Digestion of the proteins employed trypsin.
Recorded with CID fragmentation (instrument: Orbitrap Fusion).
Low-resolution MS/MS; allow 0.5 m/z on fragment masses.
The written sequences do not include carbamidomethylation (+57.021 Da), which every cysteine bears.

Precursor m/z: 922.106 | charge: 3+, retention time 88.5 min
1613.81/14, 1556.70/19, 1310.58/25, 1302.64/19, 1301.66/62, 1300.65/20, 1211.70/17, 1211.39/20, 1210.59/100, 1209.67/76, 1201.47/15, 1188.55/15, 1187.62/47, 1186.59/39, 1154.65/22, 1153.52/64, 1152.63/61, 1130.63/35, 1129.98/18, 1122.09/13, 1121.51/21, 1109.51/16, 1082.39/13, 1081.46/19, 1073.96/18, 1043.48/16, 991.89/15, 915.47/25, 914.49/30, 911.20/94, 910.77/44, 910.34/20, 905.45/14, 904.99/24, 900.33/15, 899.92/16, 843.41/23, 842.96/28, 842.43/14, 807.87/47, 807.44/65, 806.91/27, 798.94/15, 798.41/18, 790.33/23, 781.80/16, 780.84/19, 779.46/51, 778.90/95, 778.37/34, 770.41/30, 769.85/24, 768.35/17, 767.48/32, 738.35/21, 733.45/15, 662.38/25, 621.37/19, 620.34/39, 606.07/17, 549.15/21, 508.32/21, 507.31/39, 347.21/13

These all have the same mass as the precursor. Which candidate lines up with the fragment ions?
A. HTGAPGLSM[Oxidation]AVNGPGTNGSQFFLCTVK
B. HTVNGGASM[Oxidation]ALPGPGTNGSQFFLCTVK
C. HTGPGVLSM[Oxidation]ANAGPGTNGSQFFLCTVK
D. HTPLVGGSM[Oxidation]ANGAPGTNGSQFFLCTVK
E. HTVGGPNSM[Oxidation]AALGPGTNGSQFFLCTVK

The peptide is HTGPGVLSM[Oxidation]ANAGPGTNGSQFFLCTVK (C).

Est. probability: 0.99
Ion assignments: {"y3": 347.21, "y4": 507.31, "y5": 620.34, "y5 isotope": 621.37, "b7": 662.38, "y6": 767.48, "y6 isotope": 768.35, "y14++": 778.37, "b17++": 790.33, "y15++": 806.91, "y16++": 842.43, "y17++": 899.92, "y7": 914.49, "b11": 1081.46, "b11 isotope": 1082.39, "b23++": 1129.98, "b12": 1152.63, "y10": 1186.59, "b24++ or b13": 1209.67, "y11": 1300.65}